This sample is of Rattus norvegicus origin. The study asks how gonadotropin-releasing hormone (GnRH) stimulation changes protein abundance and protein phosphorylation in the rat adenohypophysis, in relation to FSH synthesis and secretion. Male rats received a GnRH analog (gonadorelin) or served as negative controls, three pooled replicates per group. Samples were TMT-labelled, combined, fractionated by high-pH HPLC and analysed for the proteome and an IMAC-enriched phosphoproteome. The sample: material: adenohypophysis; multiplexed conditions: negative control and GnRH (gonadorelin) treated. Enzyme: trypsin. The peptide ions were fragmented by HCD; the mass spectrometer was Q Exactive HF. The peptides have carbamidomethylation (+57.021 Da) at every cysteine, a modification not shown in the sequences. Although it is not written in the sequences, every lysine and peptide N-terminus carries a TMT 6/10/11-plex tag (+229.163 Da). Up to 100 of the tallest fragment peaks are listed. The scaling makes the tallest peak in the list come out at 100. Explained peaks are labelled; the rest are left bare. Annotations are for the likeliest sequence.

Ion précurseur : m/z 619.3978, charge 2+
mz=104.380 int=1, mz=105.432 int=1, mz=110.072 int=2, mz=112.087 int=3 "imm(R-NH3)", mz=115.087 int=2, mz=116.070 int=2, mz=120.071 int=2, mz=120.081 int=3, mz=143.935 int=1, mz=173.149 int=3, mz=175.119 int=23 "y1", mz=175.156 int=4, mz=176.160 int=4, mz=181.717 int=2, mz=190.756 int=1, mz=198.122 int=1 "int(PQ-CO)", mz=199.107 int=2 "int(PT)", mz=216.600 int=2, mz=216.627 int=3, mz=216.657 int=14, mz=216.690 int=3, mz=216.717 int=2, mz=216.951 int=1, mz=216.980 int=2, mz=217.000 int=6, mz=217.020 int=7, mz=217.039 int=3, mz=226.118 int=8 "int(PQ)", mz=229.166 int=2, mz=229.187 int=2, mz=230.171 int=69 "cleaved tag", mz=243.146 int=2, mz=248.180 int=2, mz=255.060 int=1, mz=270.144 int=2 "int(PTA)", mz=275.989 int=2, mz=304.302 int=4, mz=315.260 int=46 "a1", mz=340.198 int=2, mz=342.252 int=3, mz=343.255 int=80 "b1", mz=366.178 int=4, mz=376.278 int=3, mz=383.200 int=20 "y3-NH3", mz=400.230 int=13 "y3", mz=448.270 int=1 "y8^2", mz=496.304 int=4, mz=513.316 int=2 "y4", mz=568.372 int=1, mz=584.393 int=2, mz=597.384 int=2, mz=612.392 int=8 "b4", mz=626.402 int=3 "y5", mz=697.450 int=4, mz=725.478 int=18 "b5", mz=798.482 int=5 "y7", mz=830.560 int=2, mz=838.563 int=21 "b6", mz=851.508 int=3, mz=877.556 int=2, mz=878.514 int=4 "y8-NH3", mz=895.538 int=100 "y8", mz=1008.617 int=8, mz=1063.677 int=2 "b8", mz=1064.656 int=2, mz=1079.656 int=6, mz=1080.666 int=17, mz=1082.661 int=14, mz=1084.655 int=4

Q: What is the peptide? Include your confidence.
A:
1. LPTAIIPQR (confidence 0.99)

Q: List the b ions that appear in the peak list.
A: b1, b4, b5, b6 and b8.